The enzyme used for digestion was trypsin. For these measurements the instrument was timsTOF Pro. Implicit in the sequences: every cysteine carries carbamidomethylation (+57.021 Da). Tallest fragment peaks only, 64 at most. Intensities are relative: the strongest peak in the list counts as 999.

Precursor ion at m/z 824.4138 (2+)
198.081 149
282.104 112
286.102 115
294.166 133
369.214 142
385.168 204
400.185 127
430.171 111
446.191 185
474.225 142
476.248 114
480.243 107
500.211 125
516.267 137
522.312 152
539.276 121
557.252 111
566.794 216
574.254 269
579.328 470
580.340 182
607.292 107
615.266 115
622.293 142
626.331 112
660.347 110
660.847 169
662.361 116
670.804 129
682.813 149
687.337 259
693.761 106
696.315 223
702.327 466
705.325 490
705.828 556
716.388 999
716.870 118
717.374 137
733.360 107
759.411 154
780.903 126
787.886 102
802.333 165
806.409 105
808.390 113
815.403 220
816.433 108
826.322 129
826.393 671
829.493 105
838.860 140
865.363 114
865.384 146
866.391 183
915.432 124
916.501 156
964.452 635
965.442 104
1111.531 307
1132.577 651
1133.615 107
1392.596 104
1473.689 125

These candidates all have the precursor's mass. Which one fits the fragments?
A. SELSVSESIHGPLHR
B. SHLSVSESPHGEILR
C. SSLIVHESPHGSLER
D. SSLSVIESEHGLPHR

Answer: A

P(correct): 0.99
Peak identities: 522.312 (y4), 579.328 (y5), 716.388 (y6), 916.501 (y8), 1132.577 (y10), 566.794 (y10^2), 780.903 (y14^2), 516.267 (b5), 294.166 (y2-18), 815.403 (p-18^2)